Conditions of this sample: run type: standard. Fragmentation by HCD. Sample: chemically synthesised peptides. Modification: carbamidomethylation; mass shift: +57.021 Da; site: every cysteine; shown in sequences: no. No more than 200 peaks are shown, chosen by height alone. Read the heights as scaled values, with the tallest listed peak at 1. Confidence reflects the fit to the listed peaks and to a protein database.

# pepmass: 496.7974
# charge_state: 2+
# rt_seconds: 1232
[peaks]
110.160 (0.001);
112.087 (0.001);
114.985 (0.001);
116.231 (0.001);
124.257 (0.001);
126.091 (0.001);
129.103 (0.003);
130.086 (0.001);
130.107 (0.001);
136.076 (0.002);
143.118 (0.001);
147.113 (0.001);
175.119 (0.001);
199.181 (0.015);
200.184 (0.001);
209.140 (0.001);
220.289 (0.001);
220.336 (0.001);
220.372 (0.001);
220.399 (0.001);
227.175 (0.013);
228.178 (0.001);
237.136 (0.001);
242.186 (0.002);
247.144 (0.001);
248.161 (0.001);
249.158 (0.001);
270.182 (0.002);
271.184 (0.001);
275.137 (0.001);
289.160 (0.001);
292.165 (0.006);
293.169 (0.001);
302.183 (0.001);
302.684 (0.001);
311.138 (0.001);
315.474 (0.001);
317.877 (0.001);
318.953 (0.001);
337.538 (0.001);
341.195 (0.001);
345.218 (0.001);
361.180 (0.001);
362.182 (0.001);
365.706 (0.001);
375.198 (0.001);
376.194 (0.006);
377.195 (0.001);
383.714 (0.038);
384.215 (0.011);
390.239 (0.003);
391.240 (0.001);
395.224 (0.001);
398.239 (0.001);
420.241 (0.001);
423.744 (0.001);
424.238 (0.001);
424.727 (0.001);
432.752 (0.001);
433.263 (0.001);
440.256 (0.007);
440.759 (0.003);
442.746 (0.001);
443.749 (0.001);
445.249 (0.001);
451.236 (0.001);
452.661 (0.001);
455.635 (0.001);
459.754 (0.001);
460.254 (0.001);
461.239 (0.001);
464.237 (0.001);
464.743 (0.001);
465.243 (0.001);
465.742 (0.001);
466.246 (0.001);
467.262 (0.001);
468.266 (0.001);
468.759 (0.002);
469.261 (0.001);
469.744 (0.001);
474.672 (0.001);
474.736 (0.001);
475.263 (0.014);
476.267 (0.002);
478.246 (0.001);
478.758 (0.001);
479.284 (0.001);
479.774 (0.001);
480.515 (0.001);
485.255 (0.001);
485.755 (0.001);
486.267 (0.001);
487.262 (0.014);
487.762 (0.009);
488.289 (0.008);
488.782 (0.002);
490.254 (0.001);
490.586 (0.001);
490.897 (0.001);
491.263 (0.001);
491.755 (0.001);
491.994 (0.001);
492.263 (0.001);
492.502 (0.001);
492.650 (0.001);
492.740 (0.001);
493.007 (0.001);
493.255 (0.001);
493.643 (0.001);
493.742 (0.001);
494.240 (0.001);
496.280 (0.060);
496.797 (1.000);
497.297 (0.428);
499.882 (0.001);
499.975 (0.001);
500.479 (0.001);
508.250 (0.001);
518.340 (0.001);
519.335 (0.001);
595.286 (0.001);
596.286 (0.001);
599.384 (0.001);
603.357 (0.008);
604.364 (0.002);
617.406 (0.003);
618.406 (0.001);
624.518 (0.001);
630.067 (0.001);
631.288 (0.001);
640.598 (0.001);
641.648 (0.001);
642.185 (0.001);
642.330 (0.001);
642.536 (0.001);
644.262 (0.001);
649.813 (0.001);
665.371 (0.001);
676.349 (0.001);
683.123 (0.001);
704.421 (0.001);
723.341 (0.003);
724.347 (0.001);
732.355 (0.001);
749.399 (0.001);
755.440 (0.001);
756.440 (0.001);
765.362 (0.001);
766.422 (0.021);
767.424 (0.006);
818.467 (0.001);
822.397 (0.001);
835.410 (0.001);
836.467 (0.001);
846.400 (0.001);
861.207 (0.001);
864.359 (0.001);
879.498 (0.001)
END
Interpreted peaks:
* 175.119 = y(1)
* 289.160 = y(2)
* 376.194 = y(3)
* 475.263 = y(4)
* 603.357 = y(5)
* 302.183 = y(5) 2+
* 766.422 = y(6)
* 383.714 = y(6) 2+
* 879.498 = y(7)
* 440.256 = y(7) 2+
* 227.175 = b(2)
* 390.239 = b(3)
* 617.406 = b(5)
* 749.399 = y(6)-NH3
* 375.198 = y(6)-NH3 2+
* 199.181 = a(2)
* 488.289 = precursor-NH3 2+
* 496.797 = precursor 2+
* 292.165 = int. YK
* 112.087 = imm(R-NH3)
* 136.076 = imm(Y)
* 200.184 = a(2) iso1
* 228.178 = b(2) iso1
* 293.169 = int. YK iso1
* 302.684 = y(5) 2+ iso1
* 377.195 = y(3) iso1
* 384.215 = y(6) 2+ iso1
* 391.240 = b(3) iso1
* 440.759 = y(7) 2+ iso1
* 476.267 = y(4) iso1
* 497.297 = precursor 2+ iso1
* 604.364 = y(5) iso1
* 618.406 = b(5) iso1
* 767.424 = y(6) iso1
Proposed sequence: LIYKVSNR (confidence 0.99)
Modifications: none | Formula: C45H77N13O12 | Calculated mass: 991.5815 Da | Bond coverage: 7 of 7 | Measured neutral mass: 991.580 Da